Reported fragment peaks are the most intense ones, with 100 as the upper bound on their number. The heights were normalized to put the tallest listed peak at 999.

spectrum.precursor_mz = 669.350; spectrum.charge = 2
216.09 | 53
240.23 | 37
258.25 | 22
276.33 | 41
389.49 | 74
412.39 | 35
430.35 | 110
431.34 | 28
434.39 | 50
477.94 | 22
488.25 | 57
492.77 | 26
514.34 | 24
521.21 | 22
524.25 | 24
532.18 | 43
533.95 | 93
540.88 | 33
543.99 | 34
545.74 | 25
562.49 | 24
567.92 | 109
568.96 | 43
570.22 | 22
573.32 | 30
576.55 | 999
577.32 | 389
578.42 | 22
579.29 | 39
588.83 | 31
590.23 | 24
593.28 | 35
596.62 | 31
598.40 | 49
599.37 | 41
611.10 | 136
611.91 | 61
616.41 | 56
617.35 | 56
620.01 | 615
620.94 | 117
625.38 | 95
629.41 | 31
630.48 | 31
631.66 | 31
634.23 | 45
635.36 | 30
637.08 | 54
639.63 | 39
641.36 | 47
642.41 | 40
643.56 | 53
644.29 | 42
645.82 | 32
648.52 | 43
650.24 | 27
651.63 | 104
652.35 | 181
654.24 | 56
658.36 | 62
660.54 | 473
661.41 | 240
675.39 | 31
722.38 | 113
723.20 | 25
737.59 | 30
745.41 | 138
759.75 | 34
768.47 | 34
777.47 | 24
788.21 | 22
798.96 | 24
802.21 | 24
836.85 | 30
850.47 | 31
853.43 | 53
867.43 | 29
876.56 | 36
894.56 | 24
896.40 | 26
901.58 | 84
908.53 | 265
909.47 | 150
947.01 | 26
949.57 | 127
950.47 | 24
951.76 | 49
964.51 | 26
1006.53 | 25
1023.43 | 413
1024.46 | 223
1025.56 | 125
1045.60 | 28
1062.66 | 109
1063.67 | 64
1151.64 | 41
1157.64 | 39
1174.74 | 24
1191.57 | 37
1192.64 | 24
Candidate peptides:
#1 VSKDYEQVIEK (99%)
Elemental formula: C59H96N14O21 | Theoretical neutral mass: 1336.6874 Da | Bonds covered: 10 of 10
Peak assignments: 276.33 y2, 616.41 y5, 745.41 y6, 908.53 y7, 1023.43 y8, 1151.64 y9, 576.55 y9^2, 620.01 y10^2, 430.35 b4, 593.28 b5, 722.38 b6, 850.47 b7, 949.57 b8, 1062.66 b9, 1191.57 b10, 258.25 y2-H2O, 598.40 y5-H2O, 1006.53 y8-NH3, 611.10 y10-H2O^2, 1045.60 b9-NH3, 660.54 prec-H2O^2, 431.34 b4 isotope, 723.20 b6 isotope, 909.47 y7 isotope, 950.47 b8 isotope, 1024.46 y8 isotope, 1063.67 b9 isotope, 1192.64 b10 isotope

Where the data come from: Species listed for the study: Bathymodiolus thermophilus and Bathymodiolus azoricus. The proteins had been digested by trypsin. Fragment masses are of low resolution, good to about 0.5 m/z.